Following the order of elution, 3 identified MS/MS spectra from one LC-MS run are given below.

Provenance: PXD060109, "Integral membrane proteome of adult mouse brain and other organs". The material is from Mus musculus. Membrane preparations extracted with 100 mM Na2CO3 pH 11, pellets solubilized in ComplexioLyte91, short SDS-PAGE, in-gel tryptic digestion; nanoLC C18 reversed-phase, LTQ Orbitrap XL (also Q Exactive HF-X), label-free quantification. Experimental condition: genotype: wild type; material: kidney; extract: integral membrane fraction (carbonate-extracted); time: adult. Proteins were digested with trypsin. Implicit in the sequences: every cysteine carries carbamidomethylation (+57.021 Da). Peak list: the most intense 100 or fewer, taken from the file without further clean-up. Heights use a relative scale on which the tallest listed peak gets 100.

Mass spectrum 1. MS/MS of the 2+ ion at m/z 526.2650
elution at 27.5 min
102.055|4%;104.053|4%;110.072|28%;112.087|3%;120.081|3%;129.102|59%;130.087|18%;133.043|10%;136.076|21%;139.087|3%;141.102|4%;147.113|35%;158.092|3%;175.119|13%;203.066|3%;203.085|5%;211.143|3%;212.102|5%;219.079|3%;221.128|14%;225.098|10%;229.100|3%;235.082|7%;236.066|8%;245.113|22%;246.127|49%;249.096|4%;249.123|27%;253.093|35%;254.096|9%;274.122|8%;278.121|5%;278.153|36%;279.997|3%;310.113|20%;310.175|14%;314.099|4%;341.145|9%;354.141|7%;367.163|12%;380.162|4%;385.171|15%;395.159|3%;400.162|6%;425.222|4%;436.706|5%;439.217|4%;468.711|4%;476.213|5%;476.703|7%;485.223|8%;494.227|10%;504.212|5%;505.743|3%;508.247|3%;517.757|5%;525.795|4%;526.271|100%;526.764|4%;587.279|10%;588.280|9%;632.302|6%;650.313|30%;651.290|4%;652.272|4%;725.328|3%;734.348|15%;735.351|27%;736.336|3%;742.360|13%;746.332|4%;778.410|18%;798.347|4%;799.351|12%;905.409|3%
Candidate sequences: {"CIKPNEYK": 0.99}
Modified residues: only the fixed ones; Neutral mass: 1050.515 Da
Peaks accounted for: 129.102 [y1-H2O], 246.127 [a2], 147.113 [y1], 650.313 [y5], 136.076 [immonium Y], 130.087 [y1-NH3], 778.410 [y6], 310.175 [y2], 742.360 [b6], 133.043 [a1], 341.145 [internal PNE], 274.122 [b2], 632.302 [y5-H2O], 517.757 [precursor-NH3 2+], 504.212 [internal PNEY], 439.217 [y3], 102.055 [immonium E], 905.409 [b7], 725.328 [b6-NH3]

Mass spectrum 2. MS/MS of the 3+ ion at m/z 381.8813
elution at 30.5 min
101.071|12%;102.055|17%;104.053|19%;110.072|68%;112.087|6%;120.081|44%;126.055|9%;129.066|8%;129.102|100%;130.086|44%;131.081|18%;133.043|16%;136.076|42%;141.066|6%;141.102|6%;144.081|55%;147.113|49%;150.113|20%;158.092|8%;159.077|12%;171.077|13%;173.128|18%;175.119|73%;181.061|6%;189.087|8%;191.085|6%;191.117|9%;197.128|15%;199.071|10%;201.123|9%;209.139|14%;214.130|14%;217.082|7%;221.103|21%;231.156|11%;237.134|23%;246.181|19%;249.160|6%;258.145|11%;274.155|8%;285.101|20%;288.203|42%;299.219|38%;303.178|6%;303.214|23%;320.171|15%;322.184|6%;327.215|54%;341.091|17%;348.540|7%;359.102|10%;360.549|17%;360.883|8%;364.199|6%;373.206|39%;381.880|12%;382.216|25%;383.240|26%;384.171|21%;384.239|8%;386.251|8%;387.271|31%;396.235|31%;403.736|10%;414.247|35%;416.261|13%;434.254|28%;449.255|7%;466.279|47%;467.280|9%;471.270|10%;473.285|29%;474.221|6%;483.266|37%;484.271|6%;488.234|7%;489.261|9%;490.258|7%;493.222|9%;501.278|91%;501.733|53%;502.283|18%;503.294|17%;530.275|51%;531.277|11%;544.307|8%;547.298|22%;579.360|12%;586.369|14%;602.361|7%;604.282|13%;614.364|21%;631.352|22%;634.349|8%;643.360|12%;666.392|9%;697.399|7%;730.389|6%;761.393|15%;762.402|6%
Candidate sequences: {"RGISSIM(+15.99)HVK": 0.99}
Modified residues: oxidation on M7; Neutral mass: 1142.622 Da
Peaks accounted for: 129.102 [y1-H2O], 501.278 [b5], 110.072 [immonium H], 327.215 [b3], 530.275 [y4], 147.113 [y1], 466.279 [y4-CH4SO], 130.086 [y1-NH3], 299.219 [a3], 483.266 [b5-H2O], 414.247 [b4], 396.235 [b4-H2O], 473.285 [a5], 614.364 [b6], 384.171 [internal M(+15.99)HV], 104.053 [immonium M], 246.181 [y2], 502.283 [b5 isotope], 360.549 [precursor-CH4SO 3+], 761.393 [b7], 214.130 [b2], 586.369 [a6], 643.360 [y5], 579.360 [y5-CH4SO], 381.880 [precursor 3+], 258.145 [internal GIS], 531.277 [y4 isotope], 467.280 [y4-CH4SO isotope], 666.392 [y6-CH4SO], 360.883 [precursor-CH4SO 3+ isotope], 386.251 [a4], 490.258 [b9-H2O 2+], 697.399 [b7-CH4SO], 730.389 [y6], 322.184 [y5 2+], 762.402 [b7 isotope], 484.271 [b5-H2O isotope], 112.087 [immonium R-NH3]

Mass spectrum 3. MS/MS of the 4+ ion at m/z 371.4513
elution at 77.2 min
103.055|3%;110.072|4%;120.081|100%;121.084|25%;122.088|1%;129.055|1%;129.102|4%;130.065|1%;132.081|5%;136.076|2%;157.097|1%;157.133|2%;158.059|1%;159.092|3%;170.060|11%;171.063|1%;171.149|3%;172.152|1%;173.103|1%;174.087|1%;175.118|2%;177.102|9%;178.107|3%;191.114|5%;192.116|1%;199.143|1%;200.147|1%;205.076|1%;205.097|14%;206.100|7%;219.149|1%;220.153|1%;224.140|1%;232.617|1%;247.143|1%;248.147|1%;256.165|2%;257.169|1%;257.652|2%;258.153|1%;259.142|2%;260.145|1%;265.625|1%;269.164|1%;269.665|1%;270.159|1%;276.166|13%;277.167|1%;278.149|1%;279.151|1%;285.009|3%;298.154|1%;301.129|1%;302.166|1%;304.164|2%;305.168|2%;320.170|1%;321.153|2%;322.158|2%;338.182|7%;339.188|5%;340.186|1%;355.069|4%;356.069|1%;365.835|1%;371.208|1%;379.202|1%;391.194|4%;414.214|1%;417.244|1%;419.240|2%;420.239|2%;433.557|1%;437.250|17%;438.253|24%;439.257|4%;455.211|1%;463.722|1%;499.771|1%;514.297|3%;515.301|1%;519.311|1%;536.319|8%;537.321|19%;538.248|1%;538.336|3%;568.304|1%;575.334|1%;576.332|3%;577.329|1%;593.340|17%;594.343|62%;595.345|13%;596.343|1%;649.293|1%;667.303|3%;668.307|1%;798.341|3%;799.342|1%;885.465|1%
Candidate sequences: {"ALYHLFSHPIER": 0.90}
Modified residues: none; Neutral mass: 1481.776 Da
Peaks accounted for: 120.081 [immonium F], 121.084 [immonium F isotope], 110.072 [immonium H], 514.297 [y4], 304.164 [y2], 157.133 [a2], 257.652 [y4 2+], 175.118 [y1], 136.076 [immonium Y], 379.202 [y9 3+], 417.244 [y3], 414.214 [internal LYH], 122.088 [immonium F 2nd isotope], 499.771 [y8 2+], 340.186 [internal PIE], 515.301 [y4 isotope], 568.304 [y9 2+], 258.153 [y4 2+ isotope], 433.557 [y10 3+]